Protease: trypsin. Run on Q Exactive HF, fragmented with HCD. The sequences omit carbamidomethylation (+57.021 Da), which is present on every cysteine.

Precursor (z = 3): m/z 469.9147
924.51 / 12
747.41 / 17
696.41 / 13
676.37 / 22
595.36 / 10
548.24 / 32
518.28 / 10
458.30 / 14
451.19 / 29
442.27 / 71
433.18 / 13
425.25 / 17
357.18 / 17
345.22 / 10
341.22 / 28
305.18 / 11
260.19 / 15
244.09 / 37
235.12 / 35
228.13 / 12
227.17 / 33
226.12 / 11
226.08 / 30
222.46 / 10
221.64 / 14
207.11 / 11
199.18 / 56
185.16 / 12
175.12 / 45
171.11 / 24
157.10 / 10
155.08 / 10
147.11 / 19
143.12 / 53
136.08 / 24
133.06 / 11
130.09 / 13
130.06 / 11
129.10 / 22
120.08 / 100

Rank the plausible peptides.
HPTDPLASFPGLR 99%

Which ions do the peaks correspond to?
mz,ion
120.08,imm(F)
143.12,int(GL-28)
155.08,int(PG)
171.11,int(GL)
175.12,y1
221.64,y4(2+)
235.12,b2
345.22,y3
425.25,y4-17
433.18,b4-18
442.27,y4
451.19,b4
548.24,b5
676.37,y6
747.41,y7

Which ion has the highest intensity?
Assignment for m/z 120.08: imm(F), i.e. the immonium ion of phenylalanine.

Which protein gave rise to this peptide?
Protein THEMIS2 (Themis2, Q91YX0), residues 465 to 477.